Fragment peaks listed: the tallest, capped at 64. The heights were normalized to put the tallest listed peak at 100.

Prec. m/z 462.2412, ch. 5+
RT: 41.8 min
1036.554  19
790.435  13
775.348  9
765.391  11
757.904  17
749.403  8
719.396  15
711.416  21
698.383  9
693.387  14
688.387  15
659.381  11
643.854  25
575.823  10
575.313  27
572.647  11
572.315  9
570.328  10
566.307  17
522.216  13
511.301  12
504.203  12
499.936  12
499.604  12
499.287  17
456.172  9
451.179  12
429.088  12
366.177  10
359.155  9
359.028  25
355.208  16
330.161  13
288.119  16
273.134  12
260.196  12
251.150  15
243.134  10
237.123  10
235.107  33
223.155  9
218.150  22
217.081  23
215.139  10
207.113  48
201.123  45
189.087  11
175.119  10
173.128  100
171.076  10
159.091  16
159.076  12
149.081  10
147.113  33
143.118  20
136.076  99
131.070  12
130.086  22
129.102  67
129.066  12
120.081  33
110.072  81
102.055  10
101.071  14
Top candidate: AYTDAASLEVHLSTHTVK[Formyl]HAK 85%
Modifications: formylation on K18 | Mass error: +1.8 ppm | Cleavages seen: 14 of 20 | Organism: Homo sapiens | Measured neutral mass: 2306.170 Da
Annotation:
| m/z | ion |
|---|---|
| 136.076 | Y immonium |
| 110.072 | H immonium |
| 129.102 | y1-H2O |
| 207.113 | a2 |
| 201.123 | y2-NH3 |
| 147.113 | y1 |
| 235.107 | b2 |
| 575.313 | y10²⁺ |
| 643.854 | y11²⁺ |
| 217.081 | int TD |
| 218.150 | y2 |
| 130.086 | y1-NH3 |
| 711.416 | y6 |
| 1036.554 | y9 |
| 566.307 | y10-H2O²⁺ |
| 757.904 | y13²⁺ |
| 355.208 | y3 |
| 288.119 | int TDA |
| 251.150 | int HL |
| 693.387 | y12²⁺ |
| 522.216 | b5 |
| 159.076 | int AS |
| 511.301 | y4 |
| 504.203 | b5-H2O |
| 451.179 | b4 |
| 572.647 | y15³⁺ 13C |
| 189.087 | int ST |
| 171.076 | int ST-H2O |
| 215.139 | int LE-CO |
| 243.134 | int LE |
| 366.177 | int EVH |
| 102.055 | E immonium |
| 775.348 | b8-H2O |
| 359.155 | int TDAA |
| 223.155 | int HL-CO |
| 572.315 | y15³⁺ |
| 749.403 | y13-NH3²⁺ |

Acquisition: Source organism: Homo sapiens. For digestion, trypsin was used. MS instrument: Q Exactive | fragmentation: HCD.